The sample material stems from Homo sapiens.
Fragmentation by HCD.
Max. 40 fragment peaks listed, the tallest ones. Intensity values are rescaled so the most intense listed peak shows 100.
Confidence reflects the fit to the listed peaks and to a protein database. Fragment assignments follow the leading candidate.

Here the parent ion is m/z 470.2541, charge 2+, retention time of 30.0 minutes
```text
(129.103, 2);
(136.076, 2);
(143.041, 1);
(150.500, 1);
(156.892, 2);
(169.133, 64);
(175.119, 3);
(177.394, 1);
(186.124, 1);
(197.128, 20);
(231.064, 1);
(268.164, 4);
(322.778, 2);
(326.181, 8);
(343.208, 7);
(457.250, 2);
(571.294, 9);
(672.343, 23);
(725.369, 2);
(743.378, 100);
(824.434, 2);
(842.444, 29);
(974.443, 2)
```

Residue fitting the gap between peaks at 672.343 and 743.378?
Gap: 71.035 | Match: alanine (A) | Residue mass: 71.037

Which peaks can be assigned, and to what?
175.119: y1 +R | 343.208: y3 +PA | 457.250: y4 +N | 571.294: y5 +N | 672.343: y6 +T | 743.378: y7 +A | 842.444: y8 +V | 197.128: b2 +PV | 268.164: b3 +A | 326.181: y3-NH3 | 725.369: y7-H2O | 824.434: y8-H2O | 169.133: a2

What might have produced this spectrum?
PVATNNPAR [99%]

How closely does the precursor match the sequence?
The error is +0.3 ppm, given a calculated m/z of 470.2540.

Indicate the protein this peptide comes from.
Sialic acid-binding Ig-like lectin 9 (SIGLEC9, Q9Y336), residues 73 to 81; it is shared, with other genes numbering 1.

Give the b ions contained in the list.
b2 and b3.